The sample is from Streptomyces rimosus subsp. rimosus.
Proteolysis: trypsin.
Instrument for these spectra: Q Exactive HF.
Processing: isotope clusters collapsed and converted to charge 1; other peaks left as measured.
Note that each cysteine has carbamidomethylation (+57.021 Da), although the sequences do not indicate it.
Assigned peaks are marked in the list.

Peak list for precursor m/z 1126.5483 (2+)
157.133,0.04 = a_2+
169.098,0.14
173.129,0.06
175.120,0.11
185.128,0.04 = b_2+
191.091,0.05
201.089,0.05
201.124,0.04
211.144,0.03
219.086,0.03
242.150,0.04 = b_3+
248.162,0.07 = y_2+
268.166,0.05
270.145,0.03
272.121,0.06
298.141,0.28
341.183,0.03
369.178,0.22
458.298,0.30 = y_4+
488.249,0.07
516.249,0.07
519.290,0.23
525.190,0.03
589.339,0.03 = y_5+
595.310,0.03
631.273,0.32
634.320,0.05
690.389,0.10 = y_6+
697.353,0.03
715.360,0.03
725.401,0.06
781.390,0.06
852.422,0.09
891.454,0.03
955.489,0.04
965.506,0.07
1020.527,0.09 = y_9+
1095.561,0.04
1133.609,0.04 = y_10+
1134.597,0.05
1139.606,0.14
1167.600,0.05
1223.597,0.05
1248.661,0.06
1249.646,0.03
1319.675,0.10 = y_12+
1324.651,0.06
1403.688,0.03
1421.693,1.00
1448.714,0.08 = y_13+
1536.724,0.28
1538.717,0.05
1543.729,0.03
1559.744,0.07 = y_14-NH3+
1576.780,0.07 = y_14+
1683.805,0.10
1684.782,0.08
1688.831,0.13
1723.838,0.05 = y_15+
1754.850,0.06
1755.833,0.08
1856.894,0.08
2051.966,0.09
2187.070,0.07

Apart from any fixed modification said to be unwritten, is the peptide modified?
No, nothing to report.

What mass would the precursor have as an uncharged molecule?
By the relation M = (m/z − 1.00728) × 2, M is 2251.082 Da.

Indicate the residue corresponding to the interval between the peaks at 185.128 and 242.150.
Spacing 57.022 -> glycine (G), residue mass 57.021.

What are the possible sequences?
AIGTDAFQEADICGITMPITK
Probability correct: 99%

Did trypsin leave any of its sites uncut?
No.